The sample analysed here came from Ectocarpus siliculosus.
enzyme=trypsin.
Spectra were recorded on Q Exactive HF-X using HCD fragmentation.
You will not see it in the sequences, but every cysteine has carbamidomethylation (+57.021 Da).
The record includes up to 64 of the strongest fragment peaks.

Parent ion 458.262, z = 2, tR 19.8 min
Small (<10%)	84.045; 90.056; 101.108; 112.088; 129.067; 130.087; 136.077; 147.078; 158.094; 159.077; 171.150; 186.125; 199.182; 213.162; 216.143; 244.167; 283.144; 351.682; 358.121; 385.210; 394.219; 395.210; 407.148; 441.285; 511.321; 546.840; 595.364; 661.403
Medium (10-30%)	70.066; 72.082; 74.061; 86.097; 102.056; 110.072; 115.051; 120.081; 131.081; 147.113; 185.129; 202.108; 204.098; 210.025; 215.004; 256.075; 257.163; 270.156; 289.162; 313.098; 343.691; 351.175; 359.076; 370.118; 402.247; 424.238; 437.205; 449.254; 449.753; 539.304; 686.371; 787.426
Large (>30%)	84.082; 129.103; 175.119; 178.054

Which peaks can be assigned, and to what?
imm(K-NH3) at 84.082, y1 at 175.119, imm(L/I) at 86.097, y5 at 686.371, y4(2+) at 270.156, imm(F) at 120.081, y4 at 539.304, imm(H) at 110.072, prec-NH3(2+) at 449.753, y6 at 787.426, imm(T) at 74.061, y3 at 402.247, y2 at 289.162, prec-H2O(2+) at 449.254, y5(2+) at 343.691, a1 at 101.108, imm(R-NH3) at 112.088, y6(2+) at 394.219, y1-NH3 at 158.094, y6-H2O(2+) at 385.210

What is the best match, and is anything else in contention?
{"KTFHINR": 0.99}

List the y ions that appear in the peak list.
y1, y2, y3, y4, y5 and y6.

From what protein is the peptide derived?
Small ribosomal subunit protein bS16c (rps16, D1J702), residues 44 to 50.

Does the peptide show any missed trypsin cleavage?
Cleavage did not occur after K1; the total is 1.